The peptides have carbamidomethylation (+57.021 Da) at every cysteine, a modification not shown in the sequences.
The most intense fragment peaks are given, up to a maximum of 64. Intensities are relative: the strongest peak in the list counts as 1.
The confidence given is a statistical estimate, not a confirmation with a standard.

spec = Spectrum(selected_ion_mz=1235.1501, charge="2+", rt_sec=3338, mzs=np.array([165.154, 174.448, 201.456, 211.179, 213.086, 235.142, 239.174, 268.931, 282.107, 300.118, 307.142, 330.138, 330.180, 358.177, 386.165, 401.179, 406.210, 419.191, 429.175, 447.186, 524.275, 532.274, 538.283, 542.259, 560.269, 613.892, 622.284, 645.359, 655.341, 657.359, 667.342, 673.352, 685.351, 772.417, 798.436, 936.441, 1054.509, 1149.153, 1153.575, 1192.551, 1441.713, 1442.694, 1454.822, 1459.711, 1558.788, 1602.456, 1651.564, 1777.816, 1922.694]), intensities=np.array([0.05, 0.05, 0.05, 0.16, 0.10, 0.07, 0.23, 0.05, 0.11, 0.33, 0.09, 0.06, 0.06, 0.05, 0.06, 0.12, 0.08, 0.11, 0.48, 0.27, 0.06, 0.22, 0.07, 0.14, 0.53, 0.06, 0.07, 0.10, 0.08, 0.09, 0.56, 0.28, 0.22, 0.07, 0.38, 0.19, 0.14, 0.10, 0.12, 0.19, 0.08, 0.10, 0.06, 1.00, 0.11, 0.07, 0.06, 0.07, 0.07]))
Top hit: [Delta:H(2)C(2)]-IVPDSFLLVPGIGAQGGSLSEVCK (40%)
Fragment matches: y15+ at 1459.711, b6-H2O+ at 667.342, int PDSFL at 560.269, b7+ at 798.436, int PDS at 300.118, int PDSFLL at 673.352, int PDSF at 447.186, b2+ at 239.174, b6+ at 685.351, y9+ at 936.441, y12+ at 1192.551, a2+ at 211.179, y16+ at 1558.788, int PDS-H2O at 282.107, int PD at 213.086, y15-NH3+ at 1442.694, y2+ at 307.142, a6+ at 657.359, y15-H2O+ at 1441.713, y3+ at 406.210, y5+ at 622.284, b5+ at 538.283, int QGGS at 330.138

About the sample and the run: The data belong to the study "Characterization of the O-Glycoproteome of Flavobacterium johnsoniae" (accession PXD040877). Organism: Flavobacterium johnsoniae UW101. Digestion enzyme: trypsin. The instrument used was Orbitrap Fusion Lumos.